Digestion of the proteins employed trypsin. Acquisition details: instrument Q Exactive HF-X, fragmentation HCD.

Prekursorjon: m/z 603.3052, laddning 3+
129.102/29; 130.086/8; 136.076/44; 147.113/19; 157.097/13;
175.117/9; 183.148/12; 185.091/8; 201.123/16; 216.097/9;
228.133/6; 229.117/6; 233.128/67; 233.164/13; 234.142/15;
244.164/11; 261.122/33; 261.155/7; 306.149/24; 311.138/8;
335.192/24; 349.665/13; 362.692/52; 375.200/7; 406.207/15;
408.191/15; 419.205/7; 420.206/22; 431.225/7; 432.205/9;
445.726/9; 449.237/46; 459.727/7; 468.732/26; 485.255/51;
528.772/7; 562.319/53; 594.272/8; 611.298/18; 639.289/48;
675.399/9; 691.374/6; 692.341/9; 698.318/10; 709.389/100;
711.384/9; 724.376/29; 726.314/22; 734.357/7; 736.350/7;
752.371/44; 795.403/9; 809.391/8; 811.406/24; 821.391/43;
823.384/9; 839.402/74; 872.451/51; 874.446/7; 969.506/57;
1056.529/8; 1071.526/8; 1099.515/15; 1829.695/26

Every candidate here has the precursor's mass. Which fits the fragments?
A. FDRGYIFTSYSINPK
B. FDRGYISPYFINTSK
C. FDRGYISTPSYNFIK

B fits best. Matched b and y ion counts: 7 for A, 18 for B and 11 for C.

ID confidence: 99%
Fragment ions: {"y6": 709.389, "b7": 839.402, "int. PY-CO": 233.128, "y8": 969.506, "y5": 562.319, "y8++": 485.255, "y7": 872.451, "b5": 639.289, "y4": 449.237, "b6": 752.371, "immonium Y": 136.076, "b7-H2O": 821.391, "int. PY": 261.122, "y1-H2O": 129.102, "a6": 724.376, "b8++": 468.732, "a7": 811.406, "y3": 335.192, "b7++": 420.206, "y1": 147.113, "a5": 611.298, "int. IS": 201.123, "b9": 1099.515, "y2": 234.142, "int. PYF": 408.191, "int. SP-CO": 157.097, "y4-NH3": 432.205, "int. NT": 216.097, "int. SP": 185.091, "y9": 1056.529, "y1-NH3": 130.086, "b5-H2O++": 311.138, "a9": 1071.526, "y4-H2O": 431.225, "y9++": 528.772, "b6-H2O": 734.357, "b8-H2O++": 459.727, "int. FIN": 375.200, "b3": 419.205, "y6-H2O": 691.374, "int. IN": 228.133}